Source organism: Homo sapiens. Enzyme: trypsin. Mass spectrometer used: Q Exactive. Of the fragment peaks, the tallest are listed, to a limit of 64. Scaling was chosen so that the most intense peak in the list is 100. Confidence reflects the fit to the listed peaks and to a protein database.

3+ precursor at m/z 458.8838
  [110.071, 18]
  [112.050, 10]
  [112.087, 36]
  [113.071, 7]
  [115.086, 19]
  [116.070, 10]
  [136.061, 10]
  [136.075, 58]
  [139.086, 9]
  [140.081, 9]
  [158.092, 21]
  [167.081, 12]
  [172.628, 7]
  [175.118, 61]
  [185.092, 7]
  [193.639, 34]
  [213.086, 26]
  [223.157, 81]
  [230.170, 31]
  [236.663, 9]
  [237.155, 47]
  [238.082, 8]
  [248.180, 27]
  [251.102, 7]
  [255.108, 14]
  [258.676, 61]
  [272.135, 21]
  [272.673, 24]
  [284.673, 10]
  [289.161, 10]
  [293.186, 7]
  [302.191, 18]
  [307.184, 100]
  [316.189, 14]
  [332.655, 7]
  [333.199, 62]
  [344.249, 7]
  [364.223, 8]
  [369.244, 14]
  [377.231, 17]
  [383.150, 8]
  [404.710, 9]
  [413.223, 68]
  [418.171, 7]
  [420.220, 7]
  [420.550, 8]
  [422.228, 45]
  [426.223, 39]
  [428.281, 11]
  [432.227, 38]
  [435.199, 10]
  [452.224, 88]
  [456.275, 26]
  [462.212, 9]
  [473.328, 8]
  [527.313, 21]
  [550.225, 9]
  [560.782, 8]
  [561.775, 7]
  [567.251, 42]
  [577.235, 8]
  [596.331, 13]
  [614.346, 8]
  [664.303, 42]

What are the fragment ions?
175.118: y1; 289.161: y2; 452.224: y3; 567.251: y4; 664.303: y5; 332.655: y5^2+; 193.639: b1^2+; 237.155: b2^2+; 272.673: b3^2+; 462.212: b6^2+; 158.092: y1-17; 272.135: y2-17; 435.199: y3-17; 550.225: y4-17; 456.275: b2-17; 527.313: b3-17; 307.184: b4-98^2+; 413.223: b6-98^2+; 426.223: precursor-98^3+; 185.092: internal-PD-28; 213.086: internal-PD; 112.087: imm R-17; 136.075: imm Y; 230.170: tag ion

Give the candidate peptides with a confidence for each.
[TMT6plex]-RSAS[Phospho]PDYNR
Chance of being right: 99%

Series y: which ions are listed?
y1, y2, y3, y4 and y5.

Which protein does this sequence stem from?
E3 ubiquitin-protein ligase TRIP12 (TRIP12, Q14669), residues 74 to 82.